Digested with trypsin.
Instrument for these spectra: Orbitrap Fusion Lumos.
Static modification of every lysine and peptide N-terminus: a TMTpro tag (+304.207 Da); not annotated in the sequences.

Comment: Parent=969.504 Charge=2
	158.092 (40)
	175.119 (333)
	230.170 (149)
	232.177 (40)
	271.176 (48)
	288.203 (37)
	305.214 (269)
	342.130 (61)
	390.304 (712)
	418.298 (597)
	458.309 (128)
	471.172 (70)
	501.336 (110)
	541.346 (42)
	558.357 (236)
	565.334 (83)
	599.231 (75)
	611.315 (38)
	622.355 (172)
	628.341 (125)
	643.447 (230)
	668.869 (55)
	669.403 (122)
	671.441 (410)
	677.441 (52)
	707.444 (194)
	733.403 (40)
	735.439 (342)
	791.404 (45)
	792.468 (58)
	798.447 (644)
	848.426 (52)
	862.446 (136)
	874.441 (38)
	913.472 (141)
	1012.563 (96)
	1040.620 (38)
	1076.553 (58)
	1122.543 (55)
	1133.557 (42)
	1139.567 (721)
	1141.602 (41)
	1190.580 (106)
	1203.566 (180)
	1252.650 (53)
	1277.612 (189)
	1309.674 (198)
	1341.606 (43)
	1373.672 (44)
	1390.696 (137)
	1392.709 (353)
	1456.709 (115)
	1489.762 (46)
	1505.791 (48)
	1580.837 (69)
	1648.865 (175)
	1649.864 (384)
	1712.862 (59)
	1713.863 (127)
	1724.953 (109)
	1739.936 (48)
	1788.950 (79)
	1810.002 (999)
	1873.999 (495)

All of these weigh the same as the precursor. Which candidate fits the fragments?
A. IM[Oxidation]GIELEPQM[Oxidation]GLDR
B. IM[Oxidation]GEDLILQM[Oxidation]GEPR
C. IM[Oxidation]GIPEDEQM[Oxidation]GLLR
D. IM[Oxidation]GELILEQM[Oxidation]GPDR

C, that is, IM[Oxidation]GIPEDEQM[Oxidation]GLLR. Match counts for b and y ions: 8 for A, 5 for B, 12 for C and 6 for D.

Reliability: near certain
Ion assignments: 158.092: y1-NH3 | 175.119: y1 | 271.176: y2-NH3 | 288.203: y2 | 305.214: tag ion | 342.130: PED internal | 390.304: a1 | 418.298: b1 | 458.309: y4 | 471.172: PEDE internal | 501.336: b2-CH4SO | 541.346: y5-CH4SO | 558.357: b3-CH4SO | 565.334: b2 | 599.231: PEDEQ internal | 622.355: b3 | 669.403: y6-CH4SO | 671.441: b4-CH4SO | 707.444: a4 | 733.403: y6 | 735.439: b4 | 798.447: y7-CH4SO | 862.446: y7 | 913.472: y8-CH4SO | 1012.563: b7-CH4SO | 1076.553: b7 | 1139.567: y10-CH4SO | 1141.602: b8-CH4SO | 1203.566: y10 | 1252.650: y11-CH4SO | 1309.674: y12-CH4SO | 1373.672: y12 | 1456.709: y13-CH4SO